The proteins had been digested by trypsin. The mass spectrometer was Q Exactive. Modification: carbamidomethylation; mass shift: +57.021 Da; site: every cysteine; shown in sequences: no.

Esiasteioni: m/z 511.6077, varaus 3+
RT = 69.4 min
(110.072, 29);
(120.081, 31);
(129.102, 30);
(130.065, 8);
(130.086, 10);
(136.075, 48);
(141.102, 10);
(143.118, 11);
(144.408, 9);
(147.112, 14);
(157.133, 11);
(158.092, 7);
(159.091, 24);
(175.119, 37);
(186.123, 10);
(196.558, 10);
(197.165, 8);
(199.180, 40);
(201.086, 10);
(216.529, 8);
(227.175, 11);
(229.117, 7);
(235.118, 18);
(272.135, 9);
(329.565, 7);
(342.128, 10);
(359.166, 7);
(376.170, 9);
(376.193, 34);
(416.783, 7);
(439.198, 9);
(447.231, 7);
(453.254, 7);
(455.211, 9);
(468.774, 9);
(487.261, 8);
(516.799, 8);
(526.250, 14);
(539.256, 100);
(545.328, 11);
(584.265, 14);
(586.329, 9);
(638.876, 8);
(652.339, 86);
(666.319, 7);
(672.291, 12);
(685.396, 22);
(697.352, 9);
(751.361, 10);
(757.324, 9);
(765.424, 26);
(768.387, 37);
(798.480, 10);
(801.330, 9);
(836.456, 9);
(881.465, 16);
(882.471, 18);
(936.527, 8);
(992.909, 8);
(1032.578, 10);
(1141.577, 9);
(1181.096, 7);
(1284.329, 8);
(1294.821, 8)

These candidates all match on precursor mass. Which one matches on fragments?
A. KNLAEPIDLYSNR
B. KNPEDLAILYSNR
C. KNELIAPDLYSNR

B.

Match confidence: secure
Peak assignments:
| m/z | ion |
|---|---|
| 175.12 | y1 +R |
| 376.19 | y3 +SN |
| 539.26 | y4 +Y |
| 652.34 | y5 +L |
| 765.42 | y6 +I |
| 836.46 | y7 +A |
| 584.27 | b5 |
| 697.35 | b6 +L |
| 768.39 | b7 +A |
| 881.47 | b8 +I |
| 158.09 | y1-NH3 |
| 272.14 | y2-NH3 |
| 359.17 | y3-NH3 |
| 751.36 | b7-NH3 |
| 199.18 | int(IL-CO) |
| 227.18 | int(IL) |
| 229.12 | int(DL) |
| 342.13 | int(PED) |
| 455.21 | int(PEDL) |
| 526.25 | int(PEDLA) |
| 136.08 | Y immonium |
| 882.47 | b8 isotope |